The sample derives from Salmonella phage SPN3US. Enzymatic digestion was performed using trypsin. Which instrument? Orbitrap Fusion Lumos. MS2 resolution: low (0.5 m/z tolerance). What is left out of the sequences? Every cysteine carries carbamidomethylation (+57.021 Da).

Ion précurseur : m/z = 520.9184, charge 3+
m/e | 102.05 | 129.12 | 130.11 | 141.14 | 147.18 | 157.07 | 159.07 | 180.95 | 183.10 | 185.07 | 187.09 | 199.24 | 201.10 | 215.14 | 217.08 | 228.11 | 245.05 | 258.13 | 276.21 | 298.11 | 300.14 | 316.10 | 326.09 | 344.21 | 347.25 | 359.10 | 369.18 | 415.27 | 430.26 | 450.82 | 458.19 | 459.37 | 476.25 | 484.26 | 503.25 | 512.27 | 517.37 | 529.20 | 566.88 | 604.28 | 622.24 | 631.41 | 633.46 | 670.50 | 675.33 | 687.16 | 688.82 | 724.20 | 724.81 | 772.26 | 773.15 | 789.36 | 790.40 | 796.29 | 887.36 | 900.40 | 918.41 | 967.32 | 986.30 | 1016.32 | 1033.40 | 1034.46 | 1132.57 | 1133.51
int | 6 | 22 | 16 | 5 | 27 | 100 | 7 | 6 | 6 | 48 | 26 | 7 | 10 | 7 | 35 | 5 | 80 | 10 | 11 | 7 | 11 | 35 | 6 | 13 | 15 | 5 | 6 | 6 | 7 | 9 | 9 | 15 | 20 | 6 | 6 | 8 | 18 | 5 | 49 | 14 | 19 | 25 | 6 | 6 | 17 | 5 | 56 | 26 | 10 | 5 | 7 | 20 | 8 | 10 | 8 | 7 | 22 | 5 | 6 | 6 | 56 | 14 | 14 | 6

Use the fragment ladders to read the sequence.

The 3+ precursor ion, m/z 520.9184, has neutral mass 1559.733 Da.

Start at 19.018 (water plus a proton) and follow the y series from the C-terminus:
y1 147.18: +128.16 = K/Q
y2 276.21: +129.03 = E
y3 347.25: +71.04 = A
y4 476.25: +129.00 = E
y5 604.28: +128.03 = K/Q
y6 675.33: +71.05 = A
y7 789.36: +114.03 = N
y8 918.41: +129.05 = E
y9 1033.40: +114.99 = D
y10 1132.57: +99.17 = V
What remains between the final y ion and the whole peptide (MH+)? 428.17 = a stretch of undetermined residues

b-ion series, N-terminus onward, starting at 1.007 (a proton):
b2 185.07: +184.06 = a gap that fits A + L/I, or P + S (order open)
b3 300.14: +115.07 = D
b? 772.26: +472.12 = a stretch of undetermined residues

b 300.14 plus y 1132.57 differs from the neutral mass plus two protons by 129.04 = E

Putting the steps together: (184.06 Da)DEVDENA(K/Q)EAE(K/Q). This is not a full sequence.

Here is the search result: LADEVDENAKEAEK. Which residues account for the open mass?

184.06 Da is LA, whose residues add up to 184.121.
Whole peptide: calculated 1559.731 Da, measured 1559.733.

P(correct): 99%
Fragment ions: y1-18 at 129.12, y1 at 147.18, a2 at 157.07, b2 at 185.07, y2-18 at 258.13, y2 at 276.21, b3 at 300.14, y3 at 347.25, y8-18(2+) at 450.82, y4-18 at 458.19, y4 at 476.25, y9(2+) at 517.37, y10(2+) at 566.88, y5 at 604.28, y11-18(2+) at 622.24, y11(2+) at 631.41, y6 at 675.33, y12(2+) at 688.82, y13(2+) at 724.20, b7 at 772.26, y7 at 789.36, y7+i at 790.40, y8-18 at 900.40, y8 at 918.41, y9 at 1033.40, y9+i at 1034.46, y10 at 1132.57, y10+i at 1133.51